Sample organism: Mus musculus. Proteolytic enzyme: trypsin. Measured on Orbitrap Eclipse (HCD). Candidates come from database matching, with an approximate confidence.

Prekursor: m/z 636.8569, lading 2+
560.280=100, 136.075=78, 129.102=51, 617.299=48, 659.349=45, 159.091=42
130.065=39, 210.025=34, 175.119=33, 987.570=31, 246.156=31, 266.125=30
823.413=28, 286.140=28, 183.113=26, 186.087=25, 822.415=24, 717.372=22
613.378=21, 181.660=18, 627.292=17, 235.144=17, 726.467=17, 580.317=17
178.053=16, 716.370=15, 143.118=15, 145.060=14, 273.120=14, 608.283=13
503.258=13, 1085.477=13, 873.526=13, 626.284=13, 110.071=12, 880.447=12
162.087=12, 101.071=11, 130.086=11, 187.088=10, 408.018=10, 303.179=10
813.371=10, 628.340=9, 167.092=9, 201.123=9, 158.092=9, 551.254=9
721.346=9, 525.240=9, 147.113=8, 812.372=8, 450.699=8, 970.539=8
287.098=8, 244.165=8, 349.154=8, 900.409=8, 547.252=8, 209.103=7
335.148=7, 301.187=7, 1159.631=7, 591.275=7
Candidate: LD(+57.02)NFINRPVK
Conf.: 40%
Other contenders: anything else - 60%
Fragment ions:
- 129.102: y1-18
- 987.570: y8
- 286.140: b2
- 613.378: y5
- 726.467: y6
- 580.317: y9(2+)
- 873.526: y7
- 130.086: y1-17
- 628.340: parent-17(2+)
- 147.113: y1
- 970.539: y8-17
- 547.252: b4
- 1159.631: y9